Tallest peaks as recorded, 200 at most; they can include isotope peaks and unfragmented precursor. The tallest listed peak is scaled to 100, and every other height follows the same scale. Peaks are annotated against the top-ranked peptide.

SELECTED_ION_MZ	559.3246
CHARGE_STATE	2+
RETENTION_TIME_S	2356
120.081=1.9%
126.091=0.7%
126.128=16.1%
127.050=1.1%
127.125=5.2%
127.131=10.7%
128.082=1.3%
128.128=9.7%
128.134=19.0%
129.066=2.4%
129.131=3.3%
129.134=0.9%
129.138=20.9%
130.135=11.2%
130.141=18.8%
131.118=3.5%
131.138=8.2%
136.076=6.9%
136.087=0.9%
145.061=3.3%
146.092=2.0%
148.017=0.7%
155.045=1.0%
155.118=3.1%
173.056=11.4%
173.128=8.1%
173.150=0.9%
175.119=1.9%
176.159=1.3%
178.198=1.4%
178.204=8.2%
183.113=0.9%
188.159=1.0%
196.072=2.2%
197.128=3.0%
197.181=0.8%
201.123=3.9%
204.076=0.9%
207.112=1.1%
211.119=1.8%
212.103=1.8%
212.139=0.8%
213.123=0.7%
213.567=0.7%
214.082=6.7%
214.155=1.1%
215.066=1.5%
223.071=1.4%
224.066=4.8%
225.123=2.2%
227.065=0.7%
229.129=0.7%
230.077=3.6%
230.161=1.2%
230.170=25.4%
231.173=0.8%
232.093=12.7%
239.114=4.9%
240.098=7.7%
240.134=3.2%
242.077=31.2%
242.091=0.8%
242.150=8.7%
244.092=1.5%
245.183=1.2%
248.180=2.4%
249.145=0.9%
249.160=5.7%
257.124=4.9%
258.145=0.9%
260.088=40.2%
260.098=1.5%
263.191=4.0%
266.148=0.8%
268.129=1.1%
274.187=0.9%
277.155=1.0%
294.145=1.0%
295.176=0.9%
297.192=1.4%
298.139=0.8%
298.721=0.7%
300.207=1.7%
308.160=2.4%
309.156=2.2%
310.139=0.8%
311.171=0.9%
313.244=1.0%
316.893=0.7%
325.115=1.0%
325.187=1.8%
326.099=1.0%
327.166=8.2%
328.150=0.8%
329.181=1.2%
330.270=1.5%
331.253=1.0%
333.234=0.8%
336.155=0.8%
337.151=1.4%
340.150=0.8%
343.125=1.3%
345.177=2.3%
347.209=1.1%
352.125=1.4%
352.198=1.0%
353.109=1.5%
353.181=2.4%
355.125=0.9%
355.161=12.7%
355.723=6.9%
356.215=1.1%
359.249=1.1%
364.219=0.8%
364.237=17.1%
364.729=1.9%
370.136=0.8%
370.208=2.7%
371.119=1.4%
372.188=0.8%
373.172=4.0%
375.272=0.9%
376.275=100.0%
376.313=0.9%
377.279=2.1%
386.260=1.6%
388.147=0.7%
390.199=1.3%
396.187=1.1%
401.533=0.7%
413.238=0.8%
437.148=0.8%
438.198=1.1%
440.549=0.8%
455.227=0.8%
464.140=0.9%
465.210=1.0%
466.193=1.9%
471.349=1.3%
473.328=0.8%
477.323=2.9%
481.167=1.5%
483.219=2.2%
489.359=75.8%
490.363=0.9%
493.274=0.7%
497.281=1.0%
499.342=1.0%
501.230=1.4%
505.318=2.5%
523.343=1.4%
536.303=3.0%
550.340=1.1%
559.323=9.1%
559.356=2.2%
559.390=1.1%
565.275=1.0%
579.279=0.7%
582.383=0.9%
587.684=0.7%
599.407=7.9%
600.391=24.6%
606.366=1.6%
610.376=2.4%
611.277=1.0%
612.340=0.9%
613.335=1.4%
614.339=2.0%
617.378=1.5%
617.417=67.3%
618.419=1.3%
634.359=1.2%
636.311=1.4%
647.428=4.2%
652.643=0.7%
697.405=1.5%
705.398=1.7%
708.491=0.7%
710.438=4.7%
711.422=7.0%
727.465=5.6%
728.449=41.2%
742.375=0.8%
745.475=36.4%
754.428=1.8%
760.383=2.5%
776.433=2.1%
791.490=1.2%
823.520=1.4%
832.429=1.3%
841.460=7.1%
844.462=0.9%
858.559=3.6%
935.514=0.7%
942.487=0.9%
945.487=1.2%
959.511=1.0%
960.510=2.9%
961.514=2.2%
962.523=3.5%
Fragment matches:
m/z 126.128: reporter
m/z 127.125: reporter
m/z 127.131: reporter
m/z 128.128: reporter
m/z 128.134: reporter
m/z 129.131: reporter
m/z 129.134: reporter
m/z 129.138: reporter
m/z 130.135: reporter
m/z 130.141: reporter
m/z 131.138: reporter
m/z 145.061: a2
m/z 155.045: b2-H2O
m/z 173.056: b2
m/z 173.128: int. SL-CO
m/z 183.113: int. SL-H2O
m/z 201.123: int. SL
m/z 214.155: int. LQ-CO
m/z 229.129: int. QQ-CO
m/z 230.170: tag ion
m/z 231.173: tag ion M+1
m/z 232.093: a3
m/z 240.134: int. GSL-H2O
m/z 242.077: b3-H2O
m/z 242.150: int. LQ
m/z 257.124: int. QQ
m/z 258.145: int. GSL
m/z 260.088: b3
m/z 311.171: int. SLQ-H2O
m/z 329.181: int. SLQ
m/z 345.177: a4
m/z 355.161: b4-H2O
m/z 359.249: y1-NH3
m/z 364.729: y4-NH3^2
m/z 370.208: int. LQQ
m/z 373.172: b4
m/z 376.275: y1
m/z 377.279: y1 M+1
m/z 471.349: y2-H2O
m/z 483.219: b5-H2O
m/z 489.359: y2
m/z 490.363: y2 M+1
m/z 501.230: b5
m/z 559.323: precursor^2
m/z 599.407: y3-H2O
m/z 600.391: y3-NH3
m/z 611.277: b6-H2O
m/z 617.417: y3
m/z 618.419: y3 M+1
m/z 727.465: y4-H2O
m/z 728.449: y4-NH3
m/z 742.375: b7
m/z 745.475: y4
m/z 858.559: y5
Rank 1: DGSLQQLK(+229.16)
Est. probability: 99%
Molecular formula: C45[13C]4H85N12[15N]O16
Calculated mass: 1116.6342 Da
Matched intensity: 71%
Taxon: Mus musculus
Precursor neutral mass: 1116.635 Da
Stretches of unproven order: D1-G2

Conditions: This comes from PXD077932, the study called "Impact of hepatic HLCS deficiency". Source species: Mus musculus. Sample details: run type: fraction series; material: liver; genotype: Hlcs floxed; time: 24 h fasted; tmt mix: eGFP-injected control and iCre-injected Hlcs liver knockout; fraction: 24. The protein sample was treated with trypsin for digestion. Instrument and fragmentation method: Orbitrap Fusion Lumos, HCD.